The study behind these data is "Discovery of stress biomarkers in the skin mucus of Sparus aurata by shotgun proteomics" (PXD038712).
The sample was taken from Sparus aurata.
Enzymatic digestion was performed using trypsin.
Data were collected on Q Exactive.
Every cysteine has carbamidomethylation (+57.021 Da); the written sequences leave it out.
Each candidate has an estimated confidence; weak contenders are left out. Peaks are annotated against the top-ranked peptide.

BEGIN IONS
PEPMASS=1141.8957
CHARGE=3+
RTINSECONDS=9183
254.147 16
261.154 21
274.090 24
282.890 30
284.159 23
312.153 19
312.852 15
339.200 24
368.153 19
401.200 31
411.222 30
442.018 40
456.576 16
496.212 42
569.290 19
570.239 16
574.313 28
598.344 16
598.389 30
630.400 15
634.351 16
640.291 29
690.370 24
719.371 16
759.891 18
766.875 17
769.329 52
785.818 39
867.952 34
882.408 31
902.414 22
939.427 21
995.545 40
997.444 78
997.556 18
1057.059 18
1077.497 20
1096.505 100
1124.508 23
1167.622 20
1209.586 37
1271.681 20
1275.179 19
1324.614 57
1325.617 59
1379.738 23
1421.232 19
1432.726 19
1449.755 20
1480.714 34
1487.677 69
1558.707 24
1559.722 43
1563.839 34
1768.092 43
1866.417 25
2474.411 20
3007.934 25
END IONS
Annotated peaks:
284.159: int PVS
312.153: int DPV
411.222: y3
569.290: b6
640.291: y5
769.329: y6
867.952: b16^2
882.408: y7
997.444: y8
1096.505: y9
1124.508: y19-18^2
1209.586: y10
1271.681: b12
1324.614: y11
1325.617: y11+i
1487.677: y12
1558.707: y13
1559.722: y13+i
ID: GLDPVSPILHELTYQAMAYDLVDIENDTYK - probable, 90%
Modifications: none
Formula: C154H235N35O51S
Monoisotopic mass: 3422.6592 Da
Precursor mass error: +1.8 ppm
Backbone bonds with an ion: 13 of 29
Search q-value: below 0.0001
Protein: Syntaxin binding protein 3 (STXBP3, A0A671TQL4)
Measured neutral mass: 3422.665 Da